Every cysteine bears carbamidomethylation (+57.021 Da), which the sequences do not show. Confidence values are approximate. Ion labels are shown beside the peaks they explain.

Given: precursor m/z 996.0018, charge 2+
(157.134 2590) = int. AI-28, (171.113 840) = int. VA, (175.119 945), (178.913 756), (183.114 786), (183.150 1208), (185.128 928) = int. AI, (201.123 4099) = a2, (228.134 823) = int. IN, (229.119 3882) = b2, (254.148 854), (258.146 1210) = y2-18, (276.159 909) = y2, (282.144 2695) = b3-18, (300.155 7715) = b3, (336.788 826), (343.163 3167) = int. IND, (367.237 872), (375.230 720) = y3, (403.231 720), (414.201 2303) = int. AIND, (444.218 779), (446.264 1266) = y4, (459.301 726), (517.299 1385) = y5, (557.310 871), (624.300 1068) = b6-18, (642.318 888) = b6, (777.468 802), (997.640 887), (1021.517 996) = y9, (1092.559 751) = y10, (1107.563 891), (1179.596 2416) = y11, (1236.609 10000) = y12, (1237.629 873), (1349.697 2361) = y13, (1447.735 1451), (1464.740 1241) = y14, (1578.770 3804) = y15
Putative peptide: Q[+0.9840]VAINDIGSAEDFLAAVEK (very high, 99%)
Monoisotopic mass: 1989.9895 Da
Intensity explained: 80%
Backbone bonds with an ion: 13 of 18
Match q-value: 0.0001
Observed mass: 1989.989 Da
Residues the ladder does not order: Q1-V2, E11-L14, E18-K19

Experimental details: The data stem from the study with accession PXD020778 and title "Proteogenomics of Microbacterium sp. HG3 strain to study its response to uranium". Species of origin: Microbacterium sp. Experimental condition: strain: HG3. Proteolysis: trypsin. The peptides were measured on Q Exactive HF.